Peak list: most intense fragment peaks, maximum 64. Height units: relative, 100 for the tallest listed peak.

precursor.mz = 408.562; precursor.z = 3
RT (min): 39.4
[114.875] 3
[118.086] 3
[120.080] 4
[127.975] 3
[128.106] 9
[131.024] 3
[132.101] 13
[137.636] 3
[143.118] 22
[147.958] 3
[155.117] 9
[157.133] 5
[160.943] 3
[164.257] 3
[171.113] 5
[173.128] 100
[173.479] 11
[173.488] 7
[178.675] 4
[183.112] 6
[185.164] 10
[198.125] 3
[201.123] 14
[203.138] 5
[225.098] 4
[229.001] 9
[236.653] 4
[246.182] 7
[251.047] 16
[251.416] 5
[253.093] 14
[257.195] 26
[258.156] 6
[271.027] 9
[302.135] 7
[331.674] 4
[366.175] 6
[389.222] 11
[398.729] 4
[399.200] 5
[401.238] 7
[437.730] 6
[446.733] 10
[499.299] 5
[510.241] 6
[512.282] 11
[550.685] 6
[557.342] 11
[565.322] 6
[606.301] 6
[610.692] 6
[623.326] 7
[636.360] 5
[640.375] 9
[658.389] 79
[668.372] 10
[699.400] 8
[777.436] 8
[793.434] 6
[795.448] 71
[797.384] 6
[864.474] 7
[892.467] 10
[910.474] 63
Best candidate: TVLDHTRPTAL
Reliability: 99%
Close rivals: nothing close
Mods: none
Molecular formula: C53H90N16O17
Bonds covered: 8 of 10
Protein match: Lysine-specific demethylase 4B (KDM4B, O94953)
Location: 340-350
Organism: Homo sapiens
Measured neutral mass: 1222.664 Da
Peak labels: 132.101 -> y1; 203.138 -> y2; 401.238 -> y4; 557.342 -> y5; 658.389 -> y6; 795.448 -> y7; 910.474 -> y8; 512.282 -> y9 2+; 201.123 -> b2; 640.375 -> y6-H2O; 777.436 -> y7-H2O; 389.222 -> y7-H2O 2+; 892.467 -> y8-H2O; 446.733 -> y8-H2O 2+; 183.112 -> b2-H2O; 173.128 -> a2; 225.098 -> internal DH-CO; 253.093 -> internal DH; 258.156 -> internal TR; 366.175 -> internal LDH; 510.241 -> internal DHTR

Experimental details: Organism of origin: Homo sapiens. The study characterises the HLA class I immunopeptidome of an Ewing sarcoma cell line expressing HLA-A*02:01 to find presented epitopes of the tumour-associated antigen LOXHD1. Cells were analysed before and after interferon gamma exposure, and the eluted peptides were fractionated into pools before LC-MS. Experimental condition: run type: fraction series; strain: SK-N-MC expressing HLA-A*02:01; material: cells; health: Ewing sarcoma; treatment: untreated; extract: HLA class I peptides (bb7.2 immunoprecipitation); fraction: 5. No protease digestion was performed before the peptides were measured. Which instrument? Orbitrap Fusion.